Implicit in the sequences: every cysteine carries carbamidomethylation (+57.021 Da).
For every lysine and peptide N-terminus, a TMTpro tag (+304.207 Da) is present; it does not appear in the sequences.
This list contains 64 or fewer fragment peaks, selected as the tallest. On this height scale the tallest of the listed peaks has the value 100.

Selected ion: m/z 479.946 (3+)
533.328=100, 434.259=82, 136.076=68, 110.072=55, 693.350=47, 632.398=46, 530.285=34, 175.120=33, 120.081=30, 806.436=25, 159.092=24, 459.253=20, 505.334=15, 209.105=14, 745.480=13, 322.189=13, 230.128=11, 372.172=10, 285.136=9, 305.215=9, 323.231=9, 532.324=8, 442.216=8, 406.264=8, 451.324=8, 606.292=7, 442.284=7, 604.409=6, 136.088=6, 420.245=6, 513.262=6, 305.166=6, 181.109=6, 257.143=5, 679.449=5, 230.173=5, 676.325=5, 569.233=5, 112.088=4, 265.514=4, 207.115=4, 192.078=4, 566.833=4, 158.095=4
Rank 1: EVVLYAHFR [99%]
Elemental formula: C62[13C]7H105N15[15N]2O16; Theoretical neutral mass: 1436.8101 Da; Bond coverage: 8 of 8; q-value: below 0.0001; Protein's organism: Mus musculus; Order taken from the database: none
Matched peaks: imm H = 110.072, imm R-NH3 = 112.088, imm F = 120.081, imm Y = 136.076, y1-NH3 = 158.095, y1 = 175.120, internal AH-CO = 181.109, internal AH = 209.105, y3²⁺ = 230.128, internal HF-CO = 257.143, internal HF = 285.136, y2-NH3 = 305.166, cleaved tag = 305.215, y2 = 322.189, a1 = 406.264, b1 = 434.259, y3 = 459.253, a2 = 505.334, y4-NH3 = 513.262, y4 = 530.285, b2 = 533.328, b3 = 632.398, y5-NH3 = 676.325, y5 = 693.350, b4 = 745.480, y6 = 806.436

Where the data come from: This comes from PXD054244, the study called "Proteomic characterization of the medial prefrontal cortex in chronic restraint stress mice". The sample was taken from Mus musculus. Conditions of this sample: material: medial prefrontal cortex. Protease used: trypsin. Acquisition was done on Orbitrap Fusion Lumos.